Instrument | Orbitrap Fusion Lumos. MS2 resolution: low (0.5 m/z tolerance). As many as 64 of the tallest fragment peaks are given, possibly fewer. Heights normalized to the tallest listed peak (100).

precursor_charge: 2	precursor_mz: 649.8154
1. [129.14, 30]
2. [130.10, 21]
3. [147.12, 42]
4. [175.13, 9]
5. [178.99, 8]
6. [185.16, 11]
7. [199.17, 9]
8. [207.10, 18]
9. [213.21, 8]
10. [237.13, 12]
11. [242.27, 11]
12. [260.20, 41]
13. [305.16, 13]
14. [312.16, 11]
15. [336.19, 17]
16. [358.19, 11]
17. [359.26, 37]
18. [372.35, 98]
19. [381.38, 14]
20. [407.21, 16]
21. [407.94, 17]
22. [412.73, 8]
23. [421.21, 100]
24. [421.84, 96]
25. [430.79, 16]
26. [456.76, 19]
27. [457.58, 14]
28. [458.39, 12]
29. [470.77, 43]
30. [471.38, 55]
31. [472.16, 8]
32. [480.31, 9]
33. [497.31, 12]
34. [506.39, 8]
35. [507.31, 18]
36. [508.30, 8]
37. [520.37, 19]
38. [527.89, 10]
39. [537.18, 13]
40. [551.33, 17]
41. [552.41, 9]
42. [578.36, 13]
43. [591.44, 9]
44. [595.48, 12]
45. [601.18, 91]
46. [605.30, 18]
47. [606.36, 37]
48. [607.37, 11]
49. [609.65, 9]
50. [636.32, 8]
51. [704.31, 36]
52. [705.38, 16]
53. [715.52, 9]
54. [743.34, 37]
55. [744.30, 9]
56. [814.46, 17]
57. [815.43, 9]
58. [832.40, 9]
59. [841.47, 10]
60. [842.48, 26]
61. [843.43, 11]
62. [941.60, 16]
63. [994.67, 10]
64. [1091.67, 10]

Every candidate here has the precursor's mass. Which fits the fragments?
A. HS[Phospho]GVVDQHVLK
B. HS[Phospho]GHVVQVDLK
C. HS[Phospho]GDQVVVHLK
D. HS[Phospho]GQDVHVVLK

Answer: D, HS[Phospho]GQDVHVVLK. Totals of matched b and y ions: 8 for A, 7 for B, 9 for C and 14 for D.

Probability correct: 99%
Interpreted peaks: 129.14: y1-H2O+ | 147.12: y1+ | 207.10: b2-H3PO4+ | 242.27: y2-H2O+ | 260.20: y2+ | 305.16: b2+ | 359.26: y3+ | 372.35: b7-H3PO4++ | 421.21: b7++ | 421.84: b8-H3PO4++ | 470.77: b8++ | 471.38: b9-H3PO4++ | 520.37: b9++ | 527.89: b10-H3PO4++ | 578.36: y5-NH3+ | 595.48: y5+ | 601.18: precursor-H3PO4++ | 605.30: b5+ | 606.36: b6-H3PO4+ | 607.37: b6-H3PO4+ iso1 | 704.31: b6+ | 705.38: b6+ iso1 | 743.34: b7-H3PO4+ | 744.30: b7-H3PO4+ iso1 | 842.48: b8-H3PO4+ | 843.43: b8-H3PO4+ iso1 | 994.67: y9+